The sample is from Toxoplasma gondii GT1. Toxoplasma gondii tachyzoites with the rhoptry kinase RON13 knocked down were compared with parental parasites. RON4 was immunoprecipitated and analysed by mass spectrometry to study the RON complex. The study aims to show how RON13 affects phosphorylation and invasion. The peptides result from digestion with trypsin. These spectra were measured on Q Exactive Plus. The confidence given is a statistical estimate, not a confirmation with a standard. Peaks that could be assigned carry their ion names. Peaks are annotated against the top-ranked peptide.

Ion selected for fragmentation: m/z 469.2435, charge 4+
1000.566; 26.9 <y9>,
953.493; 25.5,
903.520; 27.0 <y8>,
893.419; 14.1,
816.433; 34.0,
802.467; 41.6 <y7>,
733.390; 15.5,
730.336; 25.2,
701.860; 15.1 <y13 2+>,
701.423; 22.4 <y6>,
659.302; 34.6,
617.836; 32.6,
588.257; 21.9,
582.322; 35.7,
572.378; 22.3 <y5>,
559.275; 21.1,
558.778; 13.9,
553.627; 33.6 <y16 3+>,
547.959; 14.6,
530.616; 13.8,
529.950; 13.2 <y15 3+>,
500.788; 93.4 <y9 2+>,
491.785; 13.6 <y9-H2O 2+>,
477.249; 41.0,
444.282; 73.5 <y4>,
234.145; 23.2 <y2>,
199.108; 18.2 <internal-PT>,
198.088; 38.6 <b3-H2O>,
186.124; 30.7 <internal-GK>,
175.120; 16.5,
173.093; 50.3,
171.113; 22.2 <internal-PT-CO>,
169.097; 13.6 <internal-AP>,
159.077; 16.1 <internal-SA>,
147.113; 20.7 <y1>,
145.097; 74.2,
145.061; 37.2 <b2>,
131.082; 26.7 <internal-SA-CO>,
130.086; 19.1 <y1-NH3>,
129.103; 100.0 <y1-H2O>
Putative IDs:
  GSAAGKEDSAPTTEKPLSK (99%)
Modifications: none | Calculated monoisotopic mass: 1872.9429 Da | Mass error: +1.1 ppm | Explained intensity: 61% | Bonds covered: 12 of 18 | Protein's organism: Toxoplasma gondii | Order not fixed by the main ion series: G1-S2, G5-K6, E7-A10, P16-L17